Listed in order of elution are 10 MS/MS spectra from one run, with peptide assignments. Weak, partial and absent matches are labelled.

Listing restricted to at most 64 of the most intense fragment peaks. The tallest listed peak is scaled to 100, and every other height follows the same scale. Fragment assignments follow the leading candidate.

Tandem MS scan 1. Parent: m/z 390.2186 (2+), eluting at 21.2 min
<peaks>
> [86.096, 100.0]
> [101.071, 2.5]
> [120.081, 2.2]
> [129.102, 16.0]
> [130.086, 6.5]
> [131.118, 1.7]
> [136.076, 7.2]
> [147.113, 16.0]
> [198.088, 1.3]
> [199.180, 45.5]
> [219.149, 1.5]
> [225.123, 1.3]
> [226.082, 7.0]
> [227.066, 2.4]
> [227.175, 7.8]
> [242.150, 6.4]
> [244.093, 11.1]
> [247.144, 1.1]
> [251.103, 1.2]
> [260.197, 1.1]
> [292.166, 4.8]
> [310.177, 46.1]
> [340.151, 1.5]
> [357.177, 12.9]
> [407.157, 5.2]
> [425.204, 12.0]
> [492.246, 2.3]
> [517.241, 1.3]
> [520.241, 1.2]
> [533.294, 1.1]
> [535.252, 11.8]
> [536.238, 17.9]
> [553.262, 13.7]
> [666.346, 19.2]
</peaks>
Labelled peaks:
86.096,imm(L/I)
129.102,y1-H2O
130.086,y1-NH3
136.076,imm(Y)
147.113,y1
199.180,a2
226.082,internal GEG-H2O
227.175,b2
244.093,internal GEG
292.166,y2-H2O
310.177,y2
357.177,internal LGEG
407.157,internal GEGY
535.252,y5-H2O
536.238,y5-NH3
553.262,y5
666.346,y6
Interpretation: LLGEGYK
Match probability: 0.20
Lower-ranked matches: IDYGALK (0.15); LSDFGIK (0.10)
The evidence is split between these peptides.

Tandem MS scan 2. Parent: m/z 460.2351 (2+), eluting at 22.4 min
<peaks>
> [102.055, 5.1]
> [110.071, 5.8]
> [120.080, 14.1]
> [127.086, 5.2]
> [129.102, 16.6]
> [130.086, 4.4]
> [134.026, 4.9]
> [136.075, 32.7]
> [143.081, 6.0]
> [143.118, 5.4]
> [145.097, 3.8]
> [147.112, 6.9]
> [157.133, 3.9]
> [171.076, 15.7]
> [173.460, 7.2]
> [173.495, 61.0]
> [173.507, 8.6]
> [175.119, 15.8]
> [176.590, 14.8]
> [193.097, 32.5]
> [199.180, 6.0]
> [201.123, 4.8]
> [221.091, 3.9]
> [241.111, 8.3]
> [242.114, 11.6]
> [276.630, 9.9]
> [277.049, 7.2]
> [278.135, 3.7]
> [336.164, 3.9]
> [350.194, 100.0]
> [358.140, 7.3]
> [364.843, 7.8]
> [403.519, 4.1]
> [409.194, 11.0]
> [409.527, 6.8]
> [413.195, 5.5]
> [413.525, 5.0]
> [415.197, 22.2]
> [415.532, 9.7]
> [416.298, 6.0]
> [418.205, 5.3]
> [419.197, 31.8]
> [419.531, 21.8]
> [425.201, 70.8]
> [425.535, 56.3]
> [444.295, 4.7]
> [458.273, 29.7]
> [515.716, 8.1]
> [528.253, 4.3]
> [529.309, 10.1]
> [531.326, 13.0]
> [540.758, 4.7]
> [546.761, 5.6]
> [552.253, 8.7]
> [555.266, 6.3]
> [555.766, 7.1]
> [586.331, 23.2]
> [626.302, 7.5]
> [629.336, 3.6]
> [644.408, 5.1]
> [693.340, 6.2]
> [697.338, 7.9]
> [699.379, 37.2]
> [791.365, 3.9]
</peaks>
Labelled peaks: nothing assigned
Interpretation: unidentified

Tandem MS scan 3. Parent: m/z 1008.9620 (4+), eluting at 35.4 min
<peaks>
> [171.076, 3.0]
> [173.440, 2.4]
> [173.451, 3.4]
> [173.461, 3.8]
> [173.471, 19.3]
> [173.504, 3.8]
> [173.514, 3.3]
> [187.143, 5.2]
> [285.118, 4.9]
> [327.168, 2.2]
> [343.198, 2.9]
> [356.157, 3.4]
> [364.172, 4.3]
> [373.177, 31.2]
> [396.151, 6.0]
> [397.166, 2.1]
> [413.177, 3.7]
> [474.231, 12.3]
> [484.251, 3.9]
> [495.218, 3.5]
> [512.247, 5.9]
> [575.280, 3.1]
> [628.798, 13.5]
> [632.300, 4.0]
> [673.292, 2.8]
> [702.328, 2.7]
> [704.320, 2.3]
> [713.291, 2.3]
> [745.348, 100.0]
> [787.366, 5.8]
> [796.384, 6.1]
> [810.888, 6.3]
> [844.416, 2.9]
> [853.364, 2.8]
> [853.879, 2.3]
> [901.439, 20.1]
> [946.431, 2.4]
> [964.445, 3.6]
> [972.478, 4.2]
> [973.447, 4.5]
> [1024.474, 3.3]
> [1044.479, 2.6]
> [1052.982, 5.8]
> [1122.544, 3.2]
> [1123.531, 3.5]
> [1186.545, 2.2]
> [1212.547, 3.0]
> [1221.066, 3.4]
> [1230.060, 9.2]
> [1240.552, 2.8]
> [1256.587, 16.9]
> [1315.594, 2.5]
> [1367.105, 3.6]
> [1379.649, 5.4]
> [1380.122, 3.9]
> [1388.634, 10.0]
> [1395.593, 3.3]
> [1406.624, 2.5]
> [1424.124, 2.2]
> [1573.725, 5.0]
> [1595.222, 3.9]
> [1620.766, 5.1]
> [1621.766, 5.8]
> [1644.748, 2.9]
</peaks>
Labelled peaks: nothing assigned
Interpretation: no peptide assigned

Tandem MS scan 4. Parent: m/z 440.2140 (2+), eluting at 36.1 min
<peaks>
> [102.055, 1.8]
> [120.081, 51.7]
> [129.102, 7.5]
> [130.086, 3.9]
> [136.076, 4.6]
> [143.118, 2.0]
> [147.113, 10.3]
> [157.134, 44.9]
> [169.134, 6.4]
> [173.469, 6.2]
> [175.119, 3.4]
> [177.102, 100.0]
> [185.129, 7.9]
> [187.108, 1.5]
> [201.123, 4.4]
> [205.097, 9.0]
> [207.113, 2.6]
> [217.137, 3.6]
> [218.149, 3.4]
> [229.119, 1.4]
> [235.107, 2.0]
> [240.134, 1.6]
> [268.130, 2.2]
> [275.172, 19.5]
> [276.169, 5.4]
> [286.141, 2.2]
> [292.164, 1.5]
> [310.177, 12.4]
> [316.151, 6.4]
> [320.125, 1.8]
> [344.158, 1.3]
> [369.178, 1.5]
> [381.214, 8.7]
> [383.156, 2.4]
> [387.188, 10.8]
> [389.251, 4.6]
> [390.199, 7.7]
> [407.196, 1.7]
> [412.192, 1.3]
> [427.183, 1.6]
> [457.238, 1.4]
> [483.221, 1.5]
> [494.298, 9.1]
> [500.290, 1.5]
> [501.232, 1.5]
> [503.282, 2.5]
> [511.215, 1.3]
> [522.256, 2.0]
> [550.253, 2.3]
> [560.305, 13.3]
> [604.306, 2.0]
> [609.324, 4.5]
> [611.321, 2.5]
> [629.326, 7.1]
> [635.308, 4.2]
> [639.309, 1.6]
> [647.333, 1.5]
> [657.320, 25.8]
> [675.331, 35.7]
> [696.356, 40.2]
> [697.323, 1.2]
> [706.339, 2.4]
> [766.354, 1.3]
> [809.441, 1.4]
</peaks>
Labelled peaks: nothing assigned
Interpretation: unidentified

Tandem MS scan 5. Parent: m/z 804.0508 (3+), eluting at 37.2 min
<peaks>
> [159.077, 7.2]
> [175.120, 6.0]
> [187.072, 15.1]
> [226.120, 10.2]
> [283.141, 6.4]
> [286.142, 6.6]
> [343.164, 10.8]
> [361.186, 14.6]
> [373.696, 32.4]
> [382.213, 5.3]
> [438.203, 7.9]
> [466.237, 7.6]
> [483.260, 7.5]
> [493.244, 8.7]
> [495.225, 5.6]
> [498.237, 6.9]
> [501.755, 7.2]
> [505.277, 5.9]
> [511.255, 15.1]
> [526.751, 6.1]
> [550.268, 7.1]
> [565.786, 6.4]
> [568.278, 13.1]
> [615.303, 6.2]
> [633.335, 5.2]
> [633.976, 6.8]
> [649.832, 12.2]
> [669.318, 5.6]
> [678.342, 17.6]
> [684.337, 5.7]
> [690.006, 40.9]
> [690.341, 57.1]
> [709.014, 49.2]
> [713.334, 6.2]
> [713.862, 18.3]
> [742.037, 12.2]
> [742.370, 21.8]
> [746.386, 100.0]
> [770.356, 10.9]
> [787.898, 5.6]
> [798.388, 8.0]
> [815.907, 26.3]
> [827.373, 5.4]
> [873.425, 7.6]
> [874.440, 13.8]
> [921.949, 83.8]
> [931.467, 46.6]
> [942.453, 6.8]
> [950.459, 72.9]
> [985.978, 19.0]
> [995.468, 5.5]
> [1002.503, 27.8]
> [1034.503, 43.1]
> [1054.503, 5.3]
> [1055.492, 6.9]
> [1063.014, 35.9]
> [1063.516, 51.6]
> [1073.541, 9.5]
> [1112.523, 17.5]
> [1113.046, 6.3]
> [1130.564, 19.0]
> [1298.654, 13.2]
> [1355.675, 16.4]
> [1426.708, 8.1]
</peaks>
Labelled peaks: nothing assigned
Interpretation: no peptide assigned

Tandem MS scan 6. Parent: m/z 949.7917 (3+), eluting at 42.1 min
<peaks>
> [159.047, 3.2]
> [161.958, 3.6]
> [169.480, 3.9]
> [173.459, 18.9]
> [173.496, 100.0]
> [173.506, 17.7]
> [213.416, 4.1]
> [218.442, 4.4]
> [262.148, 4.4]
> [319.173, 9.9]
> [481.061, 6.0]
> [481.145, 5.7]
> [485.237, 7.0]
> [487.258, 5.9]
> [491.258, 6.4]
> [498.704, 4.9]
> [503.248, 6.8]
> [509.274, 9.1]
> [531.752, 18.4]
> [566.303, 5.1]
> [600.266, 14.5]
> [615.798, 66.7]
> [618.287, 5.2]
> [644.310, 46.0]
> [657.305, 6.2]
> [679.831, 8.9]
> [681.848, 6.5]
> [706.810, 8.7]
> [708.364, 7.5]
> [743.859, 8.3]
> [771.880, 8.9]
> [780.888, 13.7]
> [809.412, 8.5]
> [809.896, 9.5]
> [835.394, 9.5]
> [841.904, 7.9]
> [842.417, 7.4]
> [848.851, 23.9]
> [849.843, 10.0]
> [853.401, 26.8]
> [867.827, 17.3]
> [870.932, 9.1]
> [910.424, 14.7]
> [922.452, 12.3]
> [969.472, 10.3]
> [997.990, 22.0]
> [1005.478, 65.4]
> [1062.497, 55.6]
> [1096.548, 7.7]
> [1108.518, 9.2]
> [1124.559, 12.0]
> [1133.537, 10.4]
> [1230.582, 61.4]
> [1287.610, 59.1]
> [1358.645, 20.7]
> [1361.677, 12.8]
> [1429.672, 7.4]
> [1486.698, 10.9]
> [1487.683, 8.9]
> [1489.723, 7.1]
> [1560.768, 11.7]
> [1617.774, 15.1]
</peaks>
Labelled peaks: nothing assigned
Interpretation: not identified

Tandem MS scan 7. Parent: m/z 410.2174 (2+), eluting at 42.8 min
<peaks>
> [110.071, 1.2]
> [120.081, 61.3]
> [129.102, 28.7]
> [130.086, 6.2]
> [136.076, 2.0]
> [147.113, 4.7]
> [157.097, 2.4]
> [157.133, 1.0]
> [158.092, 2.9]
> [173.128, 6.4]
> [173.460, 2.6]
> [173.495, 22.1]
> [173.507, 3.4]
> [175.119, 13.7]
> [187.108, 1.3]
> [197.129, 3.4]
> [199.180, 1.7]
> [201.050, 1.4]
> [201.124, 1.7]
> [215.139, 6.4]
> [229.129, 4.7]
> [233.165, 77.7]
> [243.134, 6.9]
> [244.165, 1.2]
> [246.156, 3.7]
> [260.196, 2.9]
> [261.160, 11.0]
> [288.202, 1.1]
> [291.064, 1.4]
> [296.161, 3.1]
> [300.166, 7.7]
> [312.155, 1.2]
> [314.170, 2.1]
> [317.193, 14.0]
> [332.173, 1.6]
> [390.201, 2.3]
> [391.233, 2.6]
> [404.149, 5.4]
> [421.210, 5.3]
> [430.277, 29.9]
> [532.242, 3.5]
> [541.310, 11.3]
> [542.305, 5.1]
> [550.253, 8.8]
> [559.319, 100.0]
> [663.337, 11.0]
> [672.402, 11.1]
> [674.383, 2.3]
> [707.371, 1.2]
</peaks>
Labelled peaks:
129.102,a2
130.086,y1-NH3
147.113,y1
157.097,b2
260.196,y2
332.173,y5²⁺
421.210,y3
532.242,y4-H2O
550.253,y4
663.337,y5
Interpretation: GVIEC[Carboxymethyl]LK
Match probability: 0.85
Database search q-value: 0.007
Apparently also in the isolation window: FIEIAAR/2 at m/z 410.24, with y1 175.119, y2 246.156, b2 261.160, y3 317.193, b3 390.201, y4 430.277, y5 559.319, y6 672.402

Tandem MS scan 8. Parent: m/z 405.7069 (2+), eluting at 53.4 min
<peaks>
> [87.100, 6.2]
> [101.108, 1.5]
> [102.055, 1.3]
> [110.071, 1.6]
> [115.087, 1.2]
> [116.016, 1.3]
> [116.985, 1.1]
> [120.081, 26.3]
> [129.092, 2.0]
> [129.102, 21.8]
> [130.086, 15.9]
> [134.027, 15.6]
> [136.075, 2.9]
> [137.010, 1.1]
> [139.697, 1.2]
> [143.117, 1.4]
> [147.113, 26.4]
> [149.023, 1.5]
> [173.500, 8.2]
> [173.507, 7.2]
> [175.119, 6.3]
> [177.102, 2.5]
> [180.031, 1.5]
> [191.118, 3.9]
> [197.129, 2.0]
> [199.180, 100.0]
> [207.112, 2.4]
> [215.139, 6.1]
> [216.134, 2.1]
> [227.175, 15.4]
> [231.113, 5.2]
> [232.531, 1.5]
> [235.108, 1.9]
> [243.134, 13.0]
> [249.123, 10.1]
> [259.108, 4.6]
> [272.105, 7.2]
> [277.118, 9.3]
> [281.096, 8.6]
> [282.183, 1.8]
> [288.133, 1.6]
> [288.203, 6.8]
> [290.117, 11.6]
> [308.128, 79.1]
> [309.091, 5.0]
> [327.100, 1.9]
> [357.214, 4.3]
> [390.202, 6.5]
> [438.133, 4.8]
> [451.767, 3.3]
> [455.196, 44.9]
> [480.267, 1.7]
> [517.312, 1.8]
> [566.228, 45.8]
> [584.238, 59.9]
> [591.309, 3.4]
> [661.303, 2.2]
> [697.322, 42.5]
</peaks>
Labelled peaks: nothing assigned
Interpretation: no reliable match

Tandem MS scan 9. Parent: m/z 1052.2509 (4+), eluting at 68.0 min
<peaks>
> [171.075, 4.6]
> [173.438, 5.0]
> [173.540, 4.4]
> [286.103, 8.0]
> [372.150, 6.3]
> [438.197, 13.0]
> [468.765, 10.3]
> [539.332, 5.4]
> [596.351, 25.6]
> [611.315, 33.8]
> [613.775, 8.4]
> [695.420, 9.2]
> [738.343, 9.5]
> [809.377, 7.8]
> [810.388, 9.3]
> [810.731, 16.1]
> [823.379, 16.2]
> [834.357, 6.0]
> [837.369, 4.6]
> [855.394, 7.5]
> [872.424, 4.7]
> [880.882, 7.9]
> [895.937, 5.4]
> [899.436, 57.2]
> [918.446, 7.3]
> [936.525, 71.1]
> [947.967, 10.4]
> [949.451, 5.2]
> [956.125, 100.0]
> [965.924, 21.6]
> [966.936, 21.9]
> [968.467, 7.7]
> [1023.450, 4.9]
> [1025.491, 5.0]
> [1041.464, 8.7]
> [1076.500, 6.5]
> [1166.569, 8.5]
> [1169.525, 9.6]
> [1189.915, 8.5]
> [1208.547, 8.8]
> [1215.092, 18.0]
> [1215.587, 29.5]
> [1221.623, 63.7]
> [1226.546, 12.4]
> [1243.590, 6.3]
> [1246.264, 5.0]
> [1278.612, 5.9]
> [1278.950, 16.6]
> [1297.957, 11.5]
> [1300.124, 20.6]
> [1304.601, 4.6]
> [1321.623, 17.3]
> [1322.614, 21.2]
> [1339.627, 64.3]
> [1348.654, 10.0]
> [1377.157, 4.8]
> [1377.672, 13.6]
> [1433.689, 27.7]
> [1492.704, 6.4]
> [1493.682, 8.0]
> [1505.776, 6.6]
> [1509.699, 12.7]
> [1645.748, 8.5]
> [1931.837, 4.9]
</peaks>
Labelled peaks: nothing assigned
Interpretation: unassigned

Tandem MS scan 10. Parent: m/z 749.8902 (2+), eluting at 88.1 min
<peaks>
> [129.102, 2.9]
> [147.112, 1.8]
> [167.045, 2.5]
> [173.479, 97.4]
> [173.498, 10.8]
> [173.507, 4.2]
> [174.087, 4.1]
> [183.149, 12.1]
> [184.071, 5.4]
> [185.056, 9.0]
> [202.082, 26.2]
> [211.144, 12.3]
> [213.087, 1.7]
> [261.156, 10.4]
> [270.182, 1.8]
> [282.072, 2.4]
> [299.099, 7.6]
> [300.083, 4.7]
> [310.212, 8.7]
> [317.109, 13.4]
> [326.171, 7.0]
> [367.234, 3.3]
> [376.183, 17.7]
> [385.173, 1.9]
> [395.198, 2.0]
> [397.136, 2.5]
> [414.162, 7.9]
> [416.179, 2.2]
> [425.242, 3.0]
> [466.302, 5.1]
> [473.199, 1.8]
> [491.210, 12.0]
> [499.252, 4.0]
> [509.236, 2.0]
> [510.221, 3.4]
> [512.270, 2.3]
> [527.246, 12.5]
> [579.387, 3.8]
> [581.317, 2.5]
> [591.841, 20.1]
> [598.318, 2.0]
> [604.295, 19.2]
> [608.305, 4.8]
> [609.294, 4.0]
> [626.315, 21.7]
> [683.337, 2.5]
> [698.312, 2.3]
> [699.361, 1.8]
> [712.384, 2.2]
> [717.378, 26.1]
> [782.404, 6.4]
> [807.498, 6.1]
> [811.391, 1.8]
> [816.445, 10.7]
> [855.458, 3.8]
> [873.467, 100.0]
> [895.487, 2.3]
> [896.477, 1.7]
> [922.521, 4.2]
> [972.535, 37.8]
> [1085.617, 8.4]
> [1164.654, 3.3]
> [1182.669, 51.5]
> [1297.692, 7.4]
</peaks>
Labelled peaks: nothing assigned
Interpretation: no peptide assigned

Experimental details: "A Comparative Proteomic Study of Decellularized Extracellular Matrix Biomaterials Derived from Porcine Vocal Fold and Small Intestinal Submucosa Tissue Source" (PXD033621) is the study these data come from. The sample material stems from Sus scrofa. Peptides were produced with trypsin as the protease. Source instrument: Orbitrap Fusion.